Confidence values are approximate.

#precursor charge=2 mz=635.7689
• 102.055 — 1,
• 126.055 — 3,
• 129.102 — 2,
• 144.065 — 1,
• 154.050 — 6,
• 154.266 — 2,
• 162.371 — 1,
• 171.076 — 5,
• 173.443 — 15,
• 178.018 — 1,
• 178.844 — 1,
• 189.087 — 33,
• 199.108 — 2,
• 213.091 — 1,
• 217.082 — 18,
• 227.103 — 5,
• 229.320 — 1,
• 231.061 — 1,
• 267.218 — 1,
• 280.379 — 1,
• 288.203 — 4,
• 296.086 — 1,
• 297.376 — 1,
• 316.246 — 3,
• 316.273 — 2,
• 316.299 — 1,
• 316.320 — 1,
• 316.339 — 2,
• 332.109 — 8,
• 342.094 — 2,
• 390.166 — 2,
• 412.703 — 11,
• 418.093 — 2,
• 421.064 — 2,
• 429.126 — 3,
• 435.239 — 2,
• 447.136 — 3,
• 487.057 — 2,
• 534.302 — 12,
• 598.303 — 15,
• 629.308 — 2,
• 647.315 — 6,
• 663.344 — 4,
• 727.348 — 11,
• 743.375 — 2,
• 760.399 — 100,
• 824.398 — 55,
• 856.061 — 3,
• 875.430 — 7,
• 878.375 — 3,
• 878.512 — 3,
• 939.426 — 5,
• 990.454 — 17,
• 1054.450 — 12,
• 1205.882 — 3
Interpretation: SEDDPEYM(ox)RL
Chance of being right: 99%
PTMs: oxidation on M8
Chemical formula: C52H79N13O22S
Calculated monoisotopic mass: 1269.5183 Da
Intensity explained: 79%
Bond coverage: 7 of 9
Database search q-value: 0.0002
Measured neutral mass: 1269.523 Da
Residues the ladder does not order: S1-E2, R9-L10
Matched peaks:
y6-CH4SO 760.399
y6 824.398
a2 189.087
b2 217.082
y8-CH4SO 990.454
y4 598.303
y8 1054.450
y4-CH4SO 534.302
y6 2+ 412.703
y5 727.348
b3 332.109
y7-CH4SO 875.430
internal PE 227.103
y7 939.426
y5-CH4SO 663.344
y2 288.203
b4 447.136
b4-H2O 429.126
internal PE-CO 199.108
y3 435.239
internal PEY 390.166
internal DD 231.061
immonium E 102.055

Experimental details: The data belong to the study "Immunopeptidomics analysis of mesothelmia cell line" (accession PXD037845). The origin of the sample is Homo sapiens. The workflow contained no protease digestion step. Note that the instrument was Orbitrap Fusion.